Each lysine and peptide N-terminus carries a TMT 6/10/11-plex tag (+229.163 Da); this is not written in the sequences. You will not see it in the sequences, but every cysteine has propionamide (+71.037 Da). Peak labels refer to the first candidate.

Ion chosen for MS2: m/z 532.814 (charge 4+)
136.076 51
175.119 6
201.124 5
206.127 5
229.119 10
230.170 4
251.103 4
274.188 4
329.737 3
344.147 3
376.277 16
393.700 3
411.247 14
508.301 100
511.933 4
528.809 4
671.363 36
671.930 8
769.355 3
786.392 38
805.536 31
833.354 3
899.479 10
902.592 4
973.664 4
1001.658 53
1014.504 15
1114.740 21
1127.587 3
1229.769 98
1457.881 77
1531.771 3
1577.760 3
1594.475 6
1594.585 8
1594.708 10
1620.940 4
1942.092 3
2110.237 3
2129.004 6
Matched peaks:
mz,ion
175.119,y1+
274.188,y2+
411.247,y3+
206.127,y3++
508.301,y4+
671.363,y5+
786.392,y6+
393.700,y6++
899.479,y7+
1014.504,y8+
1127.587,y9+
329.737,b2++
805.536,b3+
902.592,b4+
1001.658,b5+
1114.740,b6+
1229.769,b7+
671.930,b8++
1457.881,b9+
1620.940,b10+
973.664,a5+
201.124,LD-CO internal
229.119,LD internal
344.147,DID internal
136.076,Imm-Y
230.170,tag ion
First choice: KAFPVLDIDYPHVR
Match confidence: very strong
Molecular formula: C95[13C]8H160N22[15N]2O24
Theoretical neutral mass: 2127.2246 Da
Bonds covered: 12 of 13
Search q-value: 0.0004
From protein: Sodium/hydrogen exchanger 1 (Slc9a1, Q61165)
Location: 91-104

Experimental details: Sampled organism(s): Mus musculus. Sample details: material: brain myelin; mixed conditions: wild type and FA2H knockout at 6, 13 and 17 months. The enzyme used for digestion was trypsin. The instrument used was LTQ Orbitrap Velos. The peak lists were processed by MaxQuant, which moves fragments of known charge to their 1+ m/z.